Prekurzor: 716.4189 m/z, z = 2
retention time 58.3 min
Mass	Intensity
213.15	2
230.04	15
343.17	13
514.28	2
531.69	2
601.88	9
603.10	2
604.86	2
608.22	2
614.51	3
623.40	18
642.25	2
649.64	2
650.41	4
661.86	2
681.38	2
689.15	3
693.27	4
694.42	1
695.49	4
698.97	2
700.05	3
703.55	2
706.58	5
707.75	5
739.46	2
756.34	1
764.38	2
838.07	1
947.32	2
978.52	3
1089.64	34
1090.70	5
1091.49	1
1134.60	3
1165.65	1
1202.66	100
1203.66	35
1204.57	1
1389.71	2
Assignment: LLAGVTIAHGGVIPN
Assignment confidence: weak
Other possibilities: LLAGVTIAHGGVLPN (weak)
The I/L forms fit the peaks equally well.
Fragment matches (first sequence): 230.04 y2+ | 343.17 y3+ | 693.27 y7+ | 764.38 y8+ | 978.52 y10+ | 1134.60 y12+ | 739.46 b8+ | 1089.64 b12+ | 1202.66 b13+ | 601.88 b13++ | 650.41 b7-H2O+ | 694.42 y7+ isotope | 1090.70 b12+ isotope | 1203.66 b13+ isotope

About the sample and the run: Digested with trypsin. Acquired with CID fragmentation. MS2 resolution: low (0.5 m/z tolerance).